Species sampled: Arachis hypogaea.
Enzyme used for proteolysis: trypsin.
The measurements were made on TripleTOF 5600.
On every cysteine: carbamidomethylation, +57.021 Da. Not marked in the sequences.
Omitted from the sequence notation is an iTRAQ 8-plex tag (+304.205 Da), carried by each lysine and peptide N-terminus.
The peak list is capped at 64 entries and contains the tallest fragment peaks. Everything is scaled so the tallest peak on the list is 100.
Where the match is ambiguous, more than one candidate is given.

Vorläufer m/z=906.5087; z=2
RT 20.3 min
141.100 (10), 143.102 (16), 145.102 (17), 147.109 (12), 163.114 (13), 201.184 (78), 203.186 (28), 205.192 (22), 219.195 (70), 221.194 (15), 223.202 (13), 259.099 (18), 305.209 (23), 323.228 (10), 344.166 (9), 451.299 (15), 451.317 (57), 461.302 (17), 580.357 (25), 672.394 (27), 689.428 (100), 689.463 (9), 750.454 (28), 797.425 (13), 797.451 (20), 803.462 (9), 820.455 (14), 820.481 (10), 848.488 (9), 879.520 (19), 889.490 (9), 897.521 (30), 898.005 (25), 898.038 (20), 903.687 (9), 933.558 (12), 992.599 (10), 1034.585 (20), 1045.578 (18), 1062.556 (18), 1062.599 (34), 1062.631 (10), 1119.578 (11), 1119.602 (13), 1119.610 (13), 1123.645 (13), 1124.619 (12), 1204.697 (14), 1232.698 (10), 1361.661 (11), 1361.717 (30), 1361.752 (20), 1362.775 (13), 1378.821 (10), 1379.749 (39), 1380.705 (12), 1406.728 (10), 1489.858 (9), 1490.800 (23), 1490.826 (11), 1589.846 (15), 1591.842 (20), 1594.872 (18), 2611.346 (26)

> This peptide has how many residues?
10 residues.

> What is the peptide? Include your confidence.
#1 RIDMIEGLEK | near certain

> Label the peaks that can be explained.
| m/z | ion |
|---|---|
| 451.317 | y1 |
| 580.357 | y2 |
| 750.454 | y4 |
| 879.520 | y5 |
| 992.599 | y6 |
| 1123.645 | y7 |
| 461.302 | b1 |
| 689.428 | b3 |
| 820.455 | b4 |
| 933.558 | b5 |
| 1062.599 | b6 |
| 1119.610 | b7 |
| 1232.698 | b8 |
| 1361.752 | b9 |
| 672.394 | b3-NH3 |
| 803.462 | b4-NH3 |
| 1045.578 | b6-NH3 |
| 1034.585 | a6 |
| 1204.697 | a8 |
| 897.521 | precursor-H2O++ |
| 898.005 | precursor-NH3++ |
| 305.209 | tag ion |
| 1362.775 | b9 isotope |

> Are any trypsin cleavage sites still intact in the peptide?
Missed cleavage count: 1; located after R1.

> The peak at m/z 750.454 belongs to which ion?
The peak at m/z 750.454 belongs to y4, i.e. the last 4 residues (GLEK), charge 1+.

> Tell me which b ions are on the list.
b1, b3, b4, b5, b6, b7, b8 and b9.